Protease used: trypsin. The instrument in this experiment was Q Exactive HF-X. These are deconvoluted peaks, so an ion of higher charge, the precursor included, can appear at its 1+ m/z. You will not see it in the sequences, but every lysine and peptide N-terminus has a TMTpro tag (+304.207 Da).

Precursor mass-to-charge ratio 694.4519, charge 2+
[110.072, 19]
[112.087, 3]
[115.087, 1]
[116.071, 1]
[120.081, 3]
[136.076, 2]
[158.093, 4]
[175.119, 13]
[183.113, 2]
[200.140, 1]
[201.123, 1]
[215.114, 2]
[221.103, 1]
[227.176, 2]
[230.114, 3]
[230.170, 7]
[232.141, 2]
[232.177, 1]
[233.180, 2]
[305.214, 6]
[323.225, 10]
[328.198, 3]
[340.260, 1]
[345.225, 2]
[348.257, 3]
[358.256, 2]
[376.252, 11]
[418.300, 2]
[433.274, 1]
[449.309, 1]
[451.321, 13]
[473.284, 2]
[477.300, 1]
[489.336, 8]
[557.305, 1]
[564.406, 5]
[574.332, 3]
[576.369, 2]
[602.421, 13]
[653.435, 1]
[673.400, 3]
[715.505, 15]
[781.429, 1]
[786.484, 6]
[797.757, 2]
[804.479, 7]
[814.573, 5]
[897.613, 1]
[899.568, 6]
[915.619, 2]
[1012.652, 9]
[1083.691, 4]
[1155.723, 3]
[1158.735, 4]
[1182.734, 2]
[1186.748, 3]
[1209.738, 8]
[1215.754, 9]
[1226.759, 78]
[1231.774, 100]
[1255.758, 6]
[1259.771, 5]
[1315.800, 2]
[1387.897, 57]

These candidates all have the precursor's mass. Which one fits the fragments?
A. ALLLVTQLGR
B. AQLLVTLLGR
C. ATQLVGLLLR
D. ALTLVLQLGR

ALLLVTQLGR, labeled A.

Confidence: 0.99
What each peak is: 112.09 -> imm. R-NH3, 158.09 -> y(1)-NH3, 175.12 -> y(1), 215.11 -> y(2)-NH3, 232.14 -> y(2), 305.21 -> whole tag, 328.20 -> y(3)-NH3, 340.26 -> internal LLL, 345.23 -> y(3), 348.26 -> a(1), 376.25 -> b(1), 473.28 -> y(4), 489.34 -> b(2), 557.31 -> y(5)-NH3, 574.33 -> y(5), 602.42 -> b(3), 673.40 -> y(6), 715.51 -> b(4), 786.48 -> y(7), 814.57 -> b(5), 897.61 -> b(6)-H2O, 899.57 -> y(8), 915.62 -> b(6), 1012.65 -> y(9), 1387.90 -> precursor